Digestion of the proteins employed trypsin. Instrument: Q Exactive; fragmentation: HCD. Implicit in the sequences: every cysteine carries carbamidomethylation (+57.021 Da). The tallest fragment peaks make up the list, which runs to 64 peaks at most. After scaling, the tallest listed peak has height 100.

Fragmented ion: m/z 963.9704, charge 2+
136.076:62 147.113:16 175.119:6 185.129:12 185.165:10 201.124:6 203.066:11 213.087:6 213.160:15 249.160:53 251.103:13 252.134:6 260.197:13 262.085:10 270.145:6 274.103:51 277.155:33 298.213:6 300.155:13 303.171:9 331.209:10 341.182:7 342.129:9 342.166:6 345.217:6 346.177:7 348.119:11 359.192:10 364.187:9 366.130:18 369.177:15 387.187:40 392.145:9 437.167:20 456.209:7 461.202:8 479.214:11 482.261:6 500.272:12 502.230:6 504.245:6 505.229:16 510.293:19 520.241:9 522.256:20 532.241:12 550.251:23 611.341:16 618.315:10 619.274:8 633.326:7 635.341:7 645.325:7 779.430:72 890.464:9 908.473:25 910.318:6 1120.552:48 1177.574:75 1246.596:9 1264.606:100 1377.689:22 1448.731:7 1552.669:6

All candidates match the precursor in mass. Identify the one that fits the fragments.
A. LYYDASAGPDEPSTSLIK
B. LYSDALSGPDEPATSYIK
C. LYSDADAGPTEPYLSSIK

LYSDALSGPDEPATSYIK, labeled B.

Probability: 0.99
Annotation:
ion	m/z
immonium Y	136.076
y1	147.113
int. AL	185.129
int. LS	201.124
int. SD	203.066
int. PD	213.087
a2	249.160
int. YS	251.103
int. PAT-H2O	252.134
y2	260.197
int. PAT	270.145
int. SDA	274.103
b2	277.155
int. DAL	300.155
int. PDE	342.129
b3-H2O	346.177
int. YSD-H2O	348.119
b3	364.187
int. YSD	366.130
int. SDAL	387.187
int. YSDA	437.167
b4-H2O	461.202
b4	479.214
y4	510.293
int. PATSY	520.241
a5	522.256
b5-H2O	532.241
b5	550.251
y5	611.341
int. PATSYI	633.326
b6-H2O	645.325
y7	779.430
y8-H2O	890.464
y8	908.473
y10	1120.552
y11	1177.574
y12-H2O	1246.596
y12	1264.606
y13	1377.689
y14	1448.731